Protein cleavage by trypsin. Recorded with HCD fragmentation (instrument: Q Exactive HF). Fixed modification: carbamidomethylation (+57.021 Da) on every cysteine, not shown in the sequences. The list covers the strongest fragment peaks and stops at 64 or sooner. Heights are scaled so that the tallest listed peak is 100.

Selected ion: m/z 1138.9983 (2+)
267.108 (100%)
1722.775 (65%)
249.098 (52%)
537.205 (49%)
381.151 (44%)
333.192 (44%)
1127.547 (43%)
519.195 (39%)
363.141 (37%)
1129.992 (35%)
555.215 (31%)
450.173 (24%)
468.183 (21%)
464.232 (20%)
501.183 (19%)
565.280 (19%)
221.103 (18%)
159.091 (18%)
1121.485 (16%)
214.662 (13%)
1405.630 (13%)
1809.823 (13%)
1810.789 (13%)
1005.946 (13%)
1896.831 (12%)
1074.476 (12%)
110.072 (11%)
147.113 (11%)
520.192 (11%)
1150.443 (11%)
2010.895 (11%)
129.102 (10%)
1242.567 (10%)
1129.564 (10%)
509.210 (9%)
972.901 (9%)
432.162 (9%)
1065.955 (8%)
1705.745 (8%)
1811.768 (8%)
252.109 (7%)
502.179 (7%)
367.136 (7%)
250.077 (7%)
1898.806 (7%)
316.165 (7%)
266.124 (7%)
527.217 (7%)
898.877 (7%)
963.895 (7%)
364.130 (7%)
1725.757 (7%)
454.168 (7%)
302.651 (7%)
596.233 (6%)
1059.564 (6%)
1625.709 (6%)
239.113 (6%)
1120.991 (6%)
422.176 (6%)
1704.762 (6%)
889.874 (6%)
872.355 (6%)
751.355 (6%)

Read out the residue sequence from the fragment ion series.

With m/z 1138.9983 and charge 2+, the precursor has a neutral mass of 2275.982 Da.

The y series is read from the C-terminus and starts from water plus a proton (19.018):
y1 147.113: +128.095 = K
y2 333.192: +186.079 = W
y3 464.232: +131.040 = M
y4 565.280: +101.048 = T
y5 751.355: +186.075 = W
y? 1127.547: +376.192 = an unresolved gap
y? 1242.567: +115.020 = D
y? 1405.630: +163.063 = Y
y? 1625.709: +220.079 = maybe G + Y; order not shown
y? 1722.775: +97.066 = P
y? 1809.823: +87.048 = S
y? 2010.895: +201.072 = maybe N + S; order not shown
What remains between the final y ion and the whole peptide (MH+)? 266.09 = maybe E + H; order not shown

The b ions, taken from the N-terminus, build up from a proton (1.007):
b2 267.108: +266.101 = maybe E + H; order not shown
b3 381.151: +114.043 = N
b4 468.183: +87.032 = S
b5 555.215: +87.032 = S
b? 872.355: +317.140 = an unresolved gap
b? 1150.443: +278.088 = maybe D + Y, or M + M(+15.99); order not shown

What the steps support is <266.101>NSSP<220.079>YD<376.192>WTMWK; they leave the rest open.

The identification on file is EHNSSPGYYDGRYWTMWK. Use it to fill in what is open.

EH weighs 266.102, for the gap of 266.101.
GY weighs 220.085, for the gap of 220.079.
GRY weighs 376.186, for the gap of 376.192.
The whole peptide comes to 2275.975 Da, against 2275.982 measured.

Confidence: almost certain
Peak annotations: 147.11 = y1+, 333.19 = y2+, 464.23 = y3+, 565.28 = y4+, 751.36 = y5+, 1127.55 = y8+, 1242.57 = y9+, 1405.63 = y10+, 1625.71 = y12+, 1722.78 = y13+, 1809.82 = y14+, 1896.83 = y15+, 2010.90 = y16+, 1005.95 = y16++, 1074.48 = y17++, 267.11 = b2+, 381.15 = b3+, 468.18 = b4+, 555.22 = b5+, 872.36 = b8+, 1150.44 = b10+, 972.90 = b16++, 1065.96 = b17++, 129.10 = y1-H2O+, 316.17 = y2-NH3+, 1704.76 = y13-H2O+, 1705.75 = y13-NH3+, 249.10 = b2-H2O+, 363.14 = b3-H2O+, 364.13 = b3-NH3+, 450.17 = b4-H2O+, 537.21 = b5-H2O+, 509.21 = b9-H2O++, 898.88 = b15-NH3++, 963.90 = b16-H2O++, 239.11 = a2+, 527.22 = a5+, 1129.99 = precursor-H2O++, 252.11 = internal HN, 596.23 = internal PGYYD, 110.07 = imm(H), 159.09 = imm(W)